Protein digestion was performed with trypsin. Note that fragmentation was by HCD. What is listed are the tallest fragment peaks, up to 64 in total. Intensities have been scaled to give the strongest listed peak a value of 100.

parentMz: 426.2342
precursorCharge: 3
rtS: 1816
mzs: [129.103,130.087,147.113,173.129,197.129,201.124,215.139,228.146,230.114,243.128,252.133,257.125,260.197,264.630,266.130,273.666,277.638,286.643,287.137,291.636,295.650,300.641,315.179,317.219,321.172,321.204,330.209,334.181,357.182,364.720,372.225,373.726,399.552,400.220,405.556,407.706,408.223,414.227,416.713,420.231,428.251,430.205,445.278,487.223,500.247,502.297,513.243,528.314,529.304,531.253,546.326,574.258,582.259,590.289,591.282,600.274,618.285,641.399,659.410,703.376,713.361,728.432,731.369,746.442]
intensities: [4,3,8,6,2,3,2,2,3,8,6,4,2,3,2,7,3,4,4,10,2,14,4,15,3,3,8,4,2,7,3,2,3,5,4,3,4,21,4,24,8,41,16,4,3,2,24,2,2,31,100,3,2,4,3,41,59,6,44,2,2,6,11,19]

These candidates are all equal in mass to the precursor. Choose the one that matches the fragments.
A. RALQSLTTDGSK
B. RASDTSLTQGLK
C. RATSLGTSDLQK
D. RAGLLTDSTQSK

The answer is B, RASDTSLTQGLK. Count of matched b and y ions: 2 for A, 18 for B, 3 for C and 2 for D.

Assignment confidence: high, 99%
Annotated peaks: y1+ at 147.113, y2+ at 260.197, y3+ at 317.219, y4+ at 445.278, y5+ at 546.326, y5++ at 273.666, y6+ at 659.410, y6++ at 330.209, y7+ at 746.442, y7++ at 373.726, b2+ at 228.146, b3+ at 315.179, b4+ at 430.205, b5+ at 531.253, b5++ at 266.130, b6+ at 618.285, b7+ at 731.369, b8++ at 416.713, y1-H2O+ at 129.103, y1-NH3+ at 130.087, y4-NH3+ at 428.251, y5-H2O+ at 528.314, y5-NH3+ at 529.304, y6-H2O+ at 641.399, y6-H2O++ at 321.204, y7-H2O+ at 728.432, y7-H2O++ at 364.720, b5-H2O+ at 513.243, b5-H2O++ at 257.125, b6-H2O+ at 600.274, b6-H2O++ at 300.641, b7-H2O+ at 713.361, b7-H2O++ at 357.182, b8-H2O++ at 407.706, b10-H2O++ at 500.247, a6+ at 590.289, a7+ at 703.376, prec-H2O+++ at 420.231, SL-CO internal at 173.129, LT-H2O internal at 197.129, SL internal at 201.124, LT internal at 215.139, TQ internal at 230.114, TQG internal at 287.137, LTQG internal at 400.220